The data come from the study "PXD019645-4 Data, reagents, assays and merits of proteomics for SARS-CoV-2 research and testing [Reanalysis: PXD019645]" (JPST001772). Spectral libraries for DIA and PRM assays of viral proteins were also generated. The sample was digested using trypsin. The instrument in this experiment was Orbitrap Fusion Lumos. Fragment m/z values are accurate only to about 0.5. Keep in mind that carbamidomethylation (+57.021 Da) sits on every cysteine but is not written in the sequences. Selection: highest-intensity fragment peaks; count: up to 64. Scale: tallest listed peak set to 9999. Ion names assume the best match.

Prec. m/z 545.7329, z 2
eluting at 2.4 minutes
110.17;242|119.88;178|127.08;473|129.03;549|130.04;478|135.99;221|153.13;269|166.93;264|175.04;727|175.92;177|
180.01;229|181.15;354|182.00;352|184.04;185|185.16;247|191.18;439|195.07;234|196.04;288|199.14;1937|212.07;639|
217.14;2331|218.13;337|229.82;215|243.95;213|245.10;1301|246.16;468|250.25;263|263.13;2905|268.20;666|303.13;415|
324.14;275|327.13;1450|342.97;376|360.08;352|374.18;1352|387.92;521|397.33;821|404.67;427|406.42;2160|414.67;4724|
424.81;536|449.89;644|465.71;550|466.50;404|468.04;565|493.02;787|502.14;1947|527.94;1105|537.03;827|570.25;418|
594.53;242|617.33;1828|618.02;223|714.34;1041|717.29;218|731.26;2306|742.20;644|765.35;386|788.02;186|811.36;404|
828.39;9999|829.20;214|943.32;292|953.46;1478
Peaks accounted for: y1 +R (175.04); y2 +Q (303.13); y3 +A (374.18); y4 +Q (502.14); y5 +D (617.33); y6 +N (731.26); y7 +P (828.39); y7^2 (414.67); y8 +D (943.32); b2 +M[Oxidation]D (263.13); b3 +P (360.08); b6 +NDQ (717.29); y6-NH3 (714.34); y7-NH3 (811.36); b2-H2O (245.10); p-H2O^2 (537.03); y7 M+1 (829.20)
Best candidate: M[Oxidation]DPNDQAQR
Assignment confidence: confident
Molecular formula: C41H67N15O18S
Calculated monoisotopic mass: 1089.4509 Da
Error: +0.3 ppm
Matched intensity: 54%
Neutral mass: 1089.451 Da
Order taken from the database: none